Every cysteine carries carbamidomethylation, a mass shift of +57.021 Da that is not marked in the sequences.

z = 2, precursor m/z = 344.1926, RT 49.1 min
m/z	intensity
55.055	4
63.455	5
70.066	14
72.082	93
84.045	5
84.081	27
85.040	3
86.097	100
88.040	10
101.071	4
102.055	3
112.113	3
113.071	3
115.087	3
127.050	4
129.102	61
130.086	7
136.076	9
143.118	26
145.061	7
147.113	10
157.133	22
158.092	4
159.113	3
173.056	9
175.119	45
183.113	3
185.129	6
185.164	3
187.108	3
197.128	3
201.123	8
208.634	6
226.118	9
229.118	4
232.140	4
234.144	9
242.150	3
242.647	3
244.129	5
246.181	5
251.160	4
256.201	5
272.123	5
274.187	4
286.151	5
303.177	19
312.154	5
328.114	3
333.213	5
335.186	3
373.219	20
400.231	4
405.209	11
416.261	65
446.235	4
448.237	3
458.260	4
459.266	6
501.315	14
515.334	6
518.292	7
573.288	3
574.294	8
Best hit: GAIDGVR - 0.30; else LGDVAGR - 0.10
Fragment assignments under the best match: 72.082 -> V immonium; 86.097 -> L/I immonium; 88.040 -> D immonium; 101.071 -> a2; 158.092 -> y1-NH3; 175.119 -> y1; 242.150 -> b3; 272.123 -> DGV internal; 274.187 -> y2; 335.186 -> parent-H2O(2+); 446.235 -> y4

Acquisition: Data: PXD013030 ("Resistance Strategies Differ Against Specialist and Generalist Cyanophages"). Conditions of this sample: organism: Synechococcus; treatment: uninfected. Protein digestion was performed with trypsin. Tandem mass spectra were obtained on Q Exactive by means of HCD fragmentation.